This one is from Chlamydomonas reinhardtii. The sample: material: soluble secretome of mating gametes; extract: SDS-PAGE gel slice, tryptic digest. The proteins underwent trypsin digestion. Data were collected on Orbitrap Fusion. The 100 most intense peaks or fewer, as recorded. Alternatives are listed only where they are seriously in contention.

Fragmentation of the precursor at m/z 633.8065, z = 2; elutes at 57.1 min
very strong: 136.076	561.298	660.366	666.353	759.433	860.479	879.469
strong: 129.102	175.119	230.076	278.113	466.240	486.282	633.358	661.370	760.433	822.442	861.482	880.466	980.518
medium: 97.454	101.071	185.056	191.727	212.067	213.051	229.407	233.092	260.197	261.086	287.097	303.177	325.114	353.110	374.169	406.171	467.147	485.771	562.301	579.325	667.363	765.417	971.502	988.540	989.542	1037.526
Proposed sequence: DNGTGGVSIYGAR (prob. 99%)
Chemical formula: C52H83N17O20
Monoisotopic mass: 1265.6000 Da
Intensity explained: 46%
Bonds covered: 10 of 12
Protein: Peptidyl-prolyl cis-trans isomerase (CHLRE_13g588100v5, A8HUU9)
Position in protein: 104-116
Order not shown by the fragments: D1-N2, G11-A12
Fragment ions: 175.119 y(1)+ +R, 303.177 y(3)+ +GA, 466.240 y(4)+ +Y, 579.325 y(5)+ +I, 666.353 y(6)+ +S, 765.417 y(7)+ +V, 822.442 y(8)+ +G, 879.469 y(9)+ +G, 980.518 y(10)+ +T, 1037.526 y(11)+ +G, 230.076 b(2)+ +DN, 287.097 b(3)+ +G, 212.067 b(2)-H2O+, 213.051 b(2)-NH3+, 136.076 Y immonium, 667.363 y(6)+ isotope, 880.466 y(9)+ isotope